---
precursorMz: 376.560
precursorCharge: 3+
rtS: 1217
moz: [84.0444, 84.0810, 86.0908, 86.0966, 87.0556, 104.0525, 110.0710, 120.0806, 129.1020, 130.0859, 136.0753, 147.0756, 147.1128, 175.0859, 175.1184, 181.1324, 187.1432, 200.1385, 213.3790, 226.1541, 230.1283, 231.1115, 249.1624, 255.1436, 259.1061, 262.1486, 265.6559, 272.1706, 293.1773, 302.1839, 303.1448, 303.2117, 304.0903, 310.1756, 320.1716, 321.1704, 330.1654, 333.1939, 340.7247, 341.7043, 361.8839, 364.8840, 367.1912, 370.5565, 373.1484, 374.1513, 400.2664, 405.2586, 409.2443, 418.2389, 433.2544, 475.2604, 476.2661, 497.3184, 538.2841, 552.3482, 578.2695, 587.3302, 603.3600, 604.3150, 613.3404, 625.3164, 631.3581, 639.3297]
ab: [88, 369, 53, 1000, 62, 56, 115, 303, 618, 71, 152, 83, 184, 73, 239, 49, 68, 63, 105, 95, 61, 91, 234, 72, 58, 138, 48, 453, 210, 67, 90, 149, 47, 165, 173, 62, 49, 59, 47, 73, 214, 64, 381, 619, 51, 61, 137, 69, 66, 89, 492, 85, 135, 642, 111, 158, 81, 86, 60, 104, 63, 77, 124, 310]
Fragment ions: 175.12 y1 +R; 272.17 y2 +P; 400.27 y3 +K; 497.32 y4 +P; 249.16 y4++; 320.17 b2 +YR; 433.25 b3 +I; 265.66 b4++ +P; 631.36 b5 +T; 255.14 y2-NH3; 303.14 b2-NH3; 613.34 b5-H2O; 405.26 a3; 603.36 a5; 370.56 prec-H2O+++; 226.15 internal PK; 409.24 internal IPTP; 84.08 imm K-NH3; 86.10 imm L/I; 136.08 imm Y
Potential peptides:
1. YRIPTPKPR (99%)
Formula: C52H86N16O12 | Matched intensity: 50% | Bond coverage: 7 of 8 | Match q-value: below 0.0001 | Order taken from the database: Y1-R2

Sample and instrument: The sample was taken from Maribacter sp. MAR_2009_72. Sample conditions: strain: MAR_2009_72 (DSM 29384); material: cells; medium: HaHa_100V with 0.3 g/L casamino acids; treatment: galactose; dose: 2 g/L; time: harvest at OD600 0.25. The proteins were cleaved with trypsin. Acquisition details: instrument Q Exactive HF, fragmentation HCD.